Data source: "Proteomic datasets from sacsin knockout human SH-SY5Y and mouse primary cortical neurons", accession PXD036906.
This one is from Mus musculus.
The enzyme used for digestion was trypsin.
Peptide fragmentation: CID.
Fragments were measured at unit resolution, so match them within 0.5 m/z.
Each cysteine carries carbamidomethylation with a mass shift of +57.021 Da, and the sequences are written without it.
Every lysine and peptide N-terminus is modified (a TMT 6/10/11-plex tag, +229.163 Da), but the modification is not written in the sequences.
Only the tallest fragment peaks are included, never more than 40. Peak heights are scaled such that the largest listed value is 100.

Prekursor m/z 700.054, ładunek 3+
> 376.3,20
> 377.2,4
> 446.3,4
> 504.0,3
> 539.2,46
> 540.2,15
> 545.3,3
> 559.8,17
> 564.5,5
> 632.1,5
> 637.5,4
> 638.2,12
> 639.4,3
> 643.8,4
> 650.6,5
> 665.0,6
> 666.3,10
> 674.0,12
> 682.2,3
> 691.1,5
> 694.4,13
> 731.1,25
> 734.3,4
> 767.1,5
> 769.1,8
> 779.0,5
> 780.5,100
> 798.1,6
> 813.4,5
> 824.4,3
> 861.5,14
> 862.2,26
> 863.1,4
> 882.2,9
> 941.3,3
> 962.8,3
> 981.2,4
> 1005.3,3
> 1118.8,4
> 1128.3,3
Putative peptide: IEEVIGAGEFGEVYK (99%)
Modified residues: only the fixed ones
Elemental formula: C91[13C]8H154N18[15N]2O29
Theoretical neutral mass: 2097.1400 Da
Share of listed intensity explained: 63%
Backbone bonds with an ion: 7 of 14
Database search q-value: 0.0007
Neutral mass: 2097.140 Da
Order taken from the database: I1-I5, G6-A7, G8-F10
Fragment annotation: y1 +K at 376.3, y2 +Y at 539.2, y3 +V at 638.2, y5 +GE at 824.4, b5 at 813.4, b7 +GA at 941.3, b11++ at 666.3, b12++ +E at 731.1, b13++ +V at 780.5, b14++ +Y at 862.2, y1 iso1 at 377.2, y2 iso1 at 540.2, y3 iso1 at 639.4